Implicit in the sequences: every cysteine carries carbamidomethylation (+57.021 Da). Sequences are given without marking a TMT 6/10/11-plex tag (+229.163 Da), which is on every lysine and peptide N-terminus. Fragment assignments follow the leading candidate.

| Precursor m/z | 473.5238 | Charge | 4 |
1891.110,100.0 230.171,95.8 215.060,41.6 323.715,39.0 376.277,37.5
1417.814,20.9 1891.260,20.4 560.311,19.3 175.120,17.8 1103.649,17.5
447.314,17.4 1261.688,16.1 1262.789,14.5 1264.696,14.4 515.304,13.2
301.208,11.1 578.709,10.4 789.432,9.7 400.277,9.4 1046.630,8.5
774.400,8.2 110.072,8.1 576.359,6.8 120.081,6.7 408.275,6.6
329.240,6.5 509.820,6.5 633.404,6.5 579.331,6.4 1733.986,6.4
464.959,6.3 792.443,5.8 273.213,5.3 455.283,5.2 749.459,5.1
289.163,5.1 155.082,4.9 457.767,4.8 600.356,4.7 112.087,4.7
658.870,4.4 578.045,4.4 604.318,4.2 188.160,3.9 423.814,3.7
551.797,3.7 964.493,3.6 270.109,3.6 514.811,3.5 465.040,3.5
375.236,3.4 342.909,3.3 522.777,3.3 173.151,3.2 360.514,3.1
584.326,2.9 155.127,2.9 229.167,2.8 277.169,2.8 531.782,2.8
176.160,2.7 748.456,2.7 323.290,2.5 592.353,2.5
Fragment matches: 376.277 -> y1 +K, 447.314 -> y2 +A, 576.359 -> y3 +E, 329.240 -> b1 +V, 400.277 -> b2 +A, 515.304 -> b3 +D, 1046.630 -> b6 +SSK, 1103.649 -> b7 +G, 584.326 -> b4-H2O, 514.811 -> b6-H2O^2, 230.171 -> intact tag
Putative IDs:
* VADSSKGPDEAK [very high]
Modified residues: only the fixed ones
Explained intensity: 30%
Backbone bonds with an ion: 8 of 11
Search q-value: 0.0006
Protein: Heterogeneous nuclear ribonucleoprotein Q (SYNCRIP, O60506)
Protein positions: 112-123
Order taken from the database: S4-K6, P8-D9

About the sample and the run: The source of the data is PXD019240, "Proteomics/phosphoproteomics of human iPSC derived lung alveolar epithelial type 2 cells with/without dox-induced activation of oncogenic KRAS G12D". Origin (species): Homo sapiens. The sample: strain: iPSC line with NKX2-1 GFP and SFTPC tdTomato reporters; material: iPSC-derived alveolar epithelial type 2 cells; genotype: doxycycline-inducible KRAS G12D in AAVS1; extract: whole proteome; tmt mix: doxycycline vs vehicle. Enzymatic digestion was performed using trypsin. MS instrument: Q Exactive HF-X. Processing: isotope clusters collapsed and converted to charge 1; other peaks left as measured.